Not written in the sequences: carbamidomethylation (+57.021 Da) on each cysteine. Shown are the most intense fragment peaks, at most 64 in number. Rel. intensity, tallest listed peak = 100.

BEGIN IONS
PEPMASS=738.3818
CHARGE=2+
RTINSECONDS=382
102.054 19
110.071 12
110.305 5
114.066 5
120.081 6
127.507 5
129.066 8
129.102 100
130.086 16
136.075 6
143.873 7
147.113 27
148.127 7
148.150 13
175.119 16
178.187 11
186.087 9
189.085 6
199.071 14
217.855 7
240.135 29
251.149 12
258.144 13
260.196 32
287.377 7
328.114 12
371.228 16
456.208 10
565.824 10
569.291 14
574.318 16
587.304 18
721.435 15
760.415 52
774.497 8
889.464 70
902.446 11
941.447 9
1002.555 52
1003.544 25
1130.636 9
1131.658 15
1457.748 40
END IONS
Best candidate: ESEKLESVNAELK - confident
Theoretical neutral mass: 1474.7515 Da
Precursor error: -1.7 ppm
Fragment ions:
ion	m/z
y1-H2O+	129.102
y8+	889.464
y7+	760.415
y9+	1002.555
y2+	260.196
internal EK-H2O	240.135
y1+	147.113
a1+	102.054
b5+	587.304
y1-NH3+	130.086
y5+	574.318
y3-H2O+	371.228
b2-H2O+	199.071
b5-H2O+	569.291
internal EK	258.144
b3-H2O+	328.114
b8+	902.446
b4-H2O+	456.208
y10++	565.824
internal NA	186.087
y10+	1130.636
a2+	189.085

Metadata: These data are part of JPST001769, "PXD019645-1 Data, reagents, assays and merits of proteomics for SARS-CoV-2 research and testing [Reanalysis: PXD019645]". For digestion, trypsin was used. Measurements were performed with Orbitrap Fusion Lumos as the instrument.